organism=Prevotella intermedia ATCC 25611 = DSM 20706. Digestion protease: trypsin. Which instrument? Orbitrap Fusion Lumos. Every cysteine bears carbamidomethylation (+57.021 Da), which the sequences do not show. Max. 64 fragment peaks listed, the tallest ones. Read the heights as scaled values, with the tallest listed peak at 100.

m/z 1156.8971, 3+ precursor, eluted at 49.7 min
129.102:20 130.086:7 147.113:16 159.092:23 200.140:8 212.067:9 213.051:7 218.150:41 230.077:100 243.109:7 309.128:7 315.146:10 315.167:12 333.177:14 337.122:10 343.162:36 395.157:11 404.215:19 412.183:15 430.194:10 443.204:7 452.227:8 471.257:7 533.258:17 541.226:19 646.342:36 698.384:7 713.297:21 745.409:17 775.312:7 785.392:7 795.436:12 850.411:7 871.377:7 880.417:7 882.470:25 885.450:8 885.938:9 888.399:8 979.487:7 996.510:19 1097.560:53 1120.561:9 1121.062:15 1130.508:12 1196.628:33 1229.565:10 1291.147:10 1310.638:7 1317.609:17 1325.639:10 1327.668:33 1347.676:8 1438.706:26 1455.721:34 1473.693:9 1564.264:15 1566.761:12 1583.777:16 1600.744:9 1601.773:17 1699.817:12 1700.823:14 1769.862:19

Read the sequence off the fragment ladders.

The uncharged mass of the precursor at m/z 1156.8971 (3+) is 3467.669 Da.

y ions in order from the C-terminus, measured from water plus a proton (19.018):
y1 147.113: +128.095 = K
y2 218.150: +71.037 = A
y3 333.177: +115.027 = D
y4 404.215: +71.038 = A
y5 533.258: +129.043 = E
y6 646.342: +113.084 = L/I
y7 745.409: +99.067 = V
y8 882.470: +137.061 = H
y9 996.510: +114.040 = N
y10 1097.560: +101.050 = T
y11 1196.628: +99.068 = V
y12 1327.668: +131.040 = M
y13 1455.721: +128.053 = Q
y14 1583.777: +128.056 = Q
y15 1769.862: +186.085 = W
Last y -> MH+ (whole peptide): 1698.81 = a gap that this step does not resolve

b ions read from the N-terminal end; the starting point is a proton (1.007):
b2 230.077: +229.070 = a gap (could be D + N, in either order)
b3 343.162: +113.085 = L/I
b4 430.194: +87.032 = S
b(n) 775.312: +345.118 = a gap that this step does not resolve
b(n) 888.399: +113.087 = L/I
b(n) 1229.565: +341.166 = a gap that this step does not resolve
b(n) 1600.744: +371.179 = a gap that this step does not resolve
b(n) 1699.817: +99.073 = V

Putting the steps together: (229.070 Da)LS(345.118 Da)L(341.166 Da)(371.179 Da)VWQQMVTNHVLEADAK. This is not a full sequence. L stands for leucine or isoleucine, which have the same mass.

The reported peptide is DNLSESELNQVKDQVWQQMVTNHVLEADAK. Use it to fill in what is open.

The gap of 229.070 is DN, calculated 229.070.
The gap of 345.118 is ESE, calculated 345.117.
The gap of 341.166 is NQV, calculated 341.170.
The gap of 371.179 is KDQ, calculated 371.180.
Calculated mass 3467.663 Da; observed 3467.669 Da.

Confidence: firm
Assignments: [(230.08, "b2"), (1097.56, "y10"), (218.15, "y2"), (343.16, "b3"), (646.34, "y6"), (1455.72, "y13"), (1327.67, "y12"), (1196.63, "y11"), (1438.71, "y13-NH3"), (882.47, "y8"), (159.09, "imm(W)"), (129.10, "y1-H2O"), (541.23, "b5-H2O"), (1769.86, "y15"), (996.51, "y9"), (404.22, "y4"), (533.26, "y5"), (745.41, "y7"), (147.11, "y1"), (1583.78, "y14"), (412.18, "b4-H2O"), (1121.06, "y19²⁺ M+1"), (333.18, "y3"), (1700.82, "b15 M+1"), (1699.82, "b15"), (315.17, "a3"), (1566.76, "y14-NH3"), (1291.15, "y22²⁺"), (1229.57, "b11"), (315.15, "internal WQ"), (430.19, "b4"), (1600.74, "b14"), (212.07, "b2-H2O"), (1120.56, "y19²⁺"), (200.14, "y2-H2O"), (1347.68, "y23²⁺"), (888.40, "b8"), (452.23, "internal VTNH"), (443.20, "internal WQQ"), (471.26, "internal QVKD"), (243.11, "internal NQ"), (979.49, "y9-NH3"), (130.09, "y1-NH3"), (850.41, "b15²⁺"), (213.05, "b2-NH3"), (1310.64, "y12-NH3"), (775.31, "b7"), (871.38, "b8-NH3")]